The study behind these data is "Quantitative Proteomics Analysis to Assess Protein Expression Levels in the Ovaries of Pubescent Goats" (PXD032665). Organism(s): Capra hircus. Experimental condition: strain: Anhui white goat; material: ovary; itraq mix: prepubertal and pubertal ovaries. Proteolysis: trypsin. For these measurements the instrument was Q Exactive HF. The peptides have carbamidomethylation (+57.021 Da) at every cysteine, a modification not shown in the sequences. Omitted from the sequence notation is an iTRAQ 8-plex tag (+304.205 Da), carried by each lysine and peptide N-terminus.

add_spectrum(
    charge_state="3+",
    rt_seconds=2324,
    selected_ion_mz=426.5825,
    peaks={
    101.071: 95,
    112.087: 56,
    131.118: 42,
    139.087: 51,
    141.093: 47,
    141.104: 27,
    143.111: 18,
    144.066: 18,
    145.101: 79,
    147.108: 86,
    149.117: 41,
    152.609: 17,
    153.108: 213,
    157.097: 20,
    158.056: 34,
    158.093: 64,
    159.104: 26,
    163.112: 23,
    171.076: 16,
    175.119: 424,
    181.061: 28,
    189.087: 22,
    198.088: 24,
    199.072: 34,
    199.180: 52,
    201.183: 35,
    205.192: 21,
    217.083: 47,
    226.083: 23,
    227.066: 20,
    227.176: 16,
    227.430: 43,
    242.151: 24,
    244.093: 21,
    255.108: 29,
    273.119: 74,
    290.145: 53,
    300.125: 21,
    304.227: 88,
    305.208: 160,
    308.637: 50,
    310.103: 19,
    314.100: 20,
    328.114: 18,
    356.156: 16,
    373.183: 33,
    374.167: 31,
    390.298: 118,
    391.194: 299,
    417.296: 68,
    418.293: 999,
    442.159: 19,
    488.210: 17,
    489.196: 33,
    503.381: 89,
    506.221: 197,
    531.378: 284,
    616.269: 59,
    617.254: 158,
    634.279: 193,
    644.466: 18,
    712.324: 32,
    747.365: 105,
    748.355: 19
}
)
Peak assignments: 175.119 y1 +R; 290.145 y2 +D; 391.194 y3 +T; 506.221 y4 +D; 634.279 y5 +Q; 747.365 y6 +L; 418.293 b1 +L; 531.378 b2 +L; 644.466 b3 +L; 158.093 y1-17; 273.119 y2-17; 373.183 y3-18; 374.167 y3-17; 488.210 y4-18; 489.196 y4-17; 616.269 y5-18; 617.254 y5-17; 308.637 y5-18^2; 390.298 a1; 503.381 a2; 189.087 int. DT-28; 199.072 int. DT-18; 199.180 int. LL-28; 217.083 int. DT; 227.176 int. LL; 242.151 int. LQ; 244.093 int. QD; 101.071 imm Q; 112.087 imm R-17
Candidate: LLLQDTDR [99%]
PTMs: only the fixed ones; Molecular formula: C48[13C]7H96N15[15N]O18; Theoretical neutral mass: 1276.7294 Da; Share of listed intensity explained: 71%; Bonds covered: 7 of 7; Observed mass: 1276.726 Da